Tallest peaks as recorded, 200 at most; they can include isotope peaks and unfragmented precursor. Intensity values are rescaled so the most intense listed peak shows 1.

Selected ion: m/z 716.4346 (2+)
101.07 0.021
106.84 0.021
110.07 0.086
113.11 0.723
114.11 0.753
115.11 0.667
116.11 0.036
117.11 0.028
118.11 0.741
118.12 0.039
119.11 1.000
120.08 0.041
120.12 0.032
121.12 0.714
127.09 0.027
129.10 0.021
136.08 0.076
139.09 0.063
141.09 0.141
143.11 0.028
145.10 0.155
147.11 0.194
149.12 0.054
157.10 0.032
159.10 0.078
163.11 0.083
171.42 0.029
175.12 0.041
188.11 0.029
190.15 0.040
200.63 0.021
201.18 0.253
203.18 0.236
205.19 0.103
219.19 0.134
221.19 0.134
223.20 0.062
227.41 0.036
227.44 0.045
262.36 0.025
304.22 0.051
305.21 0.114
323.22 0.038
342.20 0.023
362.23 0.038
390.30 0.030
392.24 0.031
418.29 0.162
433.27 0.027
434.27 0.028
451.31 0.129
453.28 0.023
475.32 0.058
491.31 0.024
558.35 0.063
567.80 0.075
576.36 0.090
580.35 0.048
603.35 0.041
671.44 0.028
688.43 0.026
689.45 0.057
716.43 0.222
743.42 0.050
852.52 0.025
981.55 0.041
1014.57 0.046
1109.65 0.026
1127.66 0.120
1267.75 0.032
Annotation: y1 at 451.31, y2 at 580.35, y3 at 743.42, y6 at 1014.57, b1 at 418.29, b2 at 475.32, b3 at 576.36, b4 at 689.45, b5 at 852.52, b6 at 981.55, b3-H2O at 558.35, b4-H2O at 671.44, a1 at 390.30, p++ at 716.43, Imm-Y at 136.08, tag ion at 305.21, reporter ion at 113.11, reporter ion at 114.11, reporter ion at 115.11, reporter ion at 116.11, reporter ion at 117.11, reporter ion at 118.11, reporter ion at 118.12, reporter ion at 119.11, reporter ion at 120.12, reporter ion at 121.12
Match: [+304.2054]-LGTIYEK[+304.2054]
Match confidence: confident, 98%
Calculated monoisotopic mass: 1430.8594 Da
Explained intensity: 68%
Cleavages seen: 6 of 6
Measured neutral mass: 1430.855 Da
Order taken from the database: none

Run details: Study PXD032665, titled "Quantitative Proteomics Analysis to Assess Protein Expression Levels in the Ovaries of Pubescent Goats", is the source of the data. The biological material was derived from Capra hircus. The sample: strain: Anhui white goat; material: ovary; itraq mix: prepubertal and pubertal ovaries. The digesting enzyme was trypsin. Spectra were acquired on Q Exactive HF.